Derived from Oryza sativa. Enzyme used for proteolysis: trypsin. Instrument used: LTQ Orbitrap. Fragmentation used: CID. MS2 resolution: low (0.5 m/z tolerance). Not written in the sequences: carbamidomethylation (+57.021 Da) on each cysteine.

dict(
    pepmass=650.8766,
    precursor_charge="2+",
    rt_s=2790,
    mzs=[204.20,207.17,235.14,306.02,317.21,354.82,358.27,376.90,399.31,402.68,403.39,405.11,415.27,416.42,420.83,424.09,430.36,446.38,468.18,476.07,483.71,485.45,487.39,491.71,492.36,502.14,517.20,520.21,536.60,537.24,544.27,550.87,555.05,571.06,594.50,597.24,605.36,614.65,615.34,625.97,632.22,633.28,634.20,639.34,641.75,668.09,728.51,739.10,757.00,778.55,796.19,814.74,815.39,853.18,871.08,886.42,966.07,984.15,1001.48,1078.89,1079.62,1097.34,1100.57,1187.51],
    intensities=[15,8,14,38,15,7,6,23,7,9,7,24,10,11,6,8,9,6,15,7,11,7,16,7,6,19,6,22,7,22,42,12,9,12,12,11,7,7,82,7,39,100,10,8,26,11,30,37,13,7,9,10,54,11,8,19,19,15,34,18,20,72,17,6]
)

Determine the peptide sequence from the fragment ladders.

The precursor at m/z 650.8766 with charge 2+ has a neutral mass of 1299.739 Da.

y series, read from the C-terminus, starting from water plus a proton (19.018):
y2 204.20: +185.18 = a gap (could be A + N, or G + K/Q, in either order)
y3 317.21: +113.01 = L/I
y4 430.36: +113.15 = L/I
y5 487.39: +57.03 = G
y6 544.27: +56.88 = G
y7 615.34: +71.07 = A
y8 728.51: +113.17 = L/I
y9 815.39: +86.88 = S
y10 886.42: +71.03 = A
y11 1001.48: +115.06 = D
y12 1100.57: +99.09 = V
y13 1187.51: +86.94 = S
From the end of the y ladder to the whole peptide (MH+): 113.24 = L/I

So far the sequence reads LSVDASLAGGLL{185.18}, with masses in place of the unread parts. Mass does not tell L from I, so L stands for either.

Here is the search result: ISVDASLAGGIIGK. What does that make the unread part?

185.18 Da is GK, whose residues add up to 185.116.
The peptide's calculated mass is 1299.740 Da.

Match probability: 99%
Interpreted peaks: 204.20 y(2) | 317.21 y(3) | 399.31 y(9)-H2O++ | 415.27 b(4) | 430.36 y(4) | 468.18 b(5)-H2O | 487.39 y(5) | 492.36 y(11)-H2O++ | 544.27 y(6) | 550.87 y(12)++ | 594.50 y(13)++ | 615.34 y(7) | 641.75 p-H2O++ | 728.51 y(8) | 815.39 y(9) | 886.42 y(10) | 1001.48 y(11) | 1079.62 b(12)-H2O | 1100.57 y(12) | 1187.51 y(13)